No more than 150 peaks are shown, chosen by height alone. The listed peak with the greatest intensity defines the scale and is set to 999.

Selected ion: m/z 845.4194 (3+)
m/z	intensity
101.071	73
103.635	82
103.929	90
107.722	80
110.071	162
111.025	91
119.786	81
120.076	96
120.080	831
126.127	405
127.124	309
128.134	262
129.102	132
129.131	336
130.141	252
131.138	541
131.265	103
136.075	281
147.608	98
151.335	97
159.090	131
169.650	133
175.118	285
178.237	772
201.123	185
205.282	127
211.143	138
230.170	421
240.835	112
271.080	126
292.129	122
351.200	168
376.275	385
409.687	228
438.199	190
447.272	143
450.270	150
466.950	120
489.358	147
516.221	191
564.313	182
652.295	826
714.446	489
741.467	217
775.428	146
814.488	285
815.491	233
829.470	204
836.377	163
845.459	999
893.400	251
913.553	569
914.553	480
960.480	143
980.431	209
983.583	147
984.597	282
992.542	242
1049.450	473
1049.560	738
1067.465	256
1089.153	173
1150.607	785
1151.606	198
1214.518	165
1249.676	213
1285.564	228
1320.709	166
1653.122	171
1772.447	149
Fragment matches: 120.080: immonium F | 126.127: reporter ion | 127.124: reporter ion | 128.134: reporter ion | 129.131: reporter ion | 130.141: reporter ion | 131.138: reporter ion | 136.075: immonium Y | 175.118: y1 | 201.123: internal VT | 230.170: whole tag | 652.295: b3 | 714.446: y6 | 829.470: y7 | 836.377: b5 | 893.400: b6 | 980.431: b7 | 992.542: y8 | 1049.450: b8-H2O | 1049.560: y9 | 1067.465: b8 | 1150.607: y10 | 1151.606: y10 isotope | 1214.518: b9 | 1249.676: y11 | 1285.564: b10 | 1320.709: y12
Proposed sequence: (+229.16)-FC(+57.02)DPSGSSFAVTGYDLAEILR
Confidence in the match: 99%
PTMs: a TMT 6/10/11-plex tag on the N-terminus and carbamidomethylation on C2 | Formula: C110[13C]4H173N26[15N]O36S | Error: +0.1 ppm | Share of listed intensity explained: 53% | Bonds covered: 13 of 20 | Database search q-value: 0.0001 | Source protein: WD repeat-containing protein 54 beta-propeller domain-containing protein (WDR54, A0ABI7YEN1) | Precursor neutral mass: 2533.236 Da | Stretches of unproven order: F1-D3, P4-S5, L16-L20

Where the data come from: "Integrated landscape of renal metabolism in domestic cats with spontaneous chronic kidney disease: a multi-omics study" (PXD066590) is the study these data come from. The sample was obtained from Felis catus. Sample details: material: kidney cortex. Enzymatic digestion was performed using trypsin. Mass spectrometer: Orbitrap Fusion Lumos.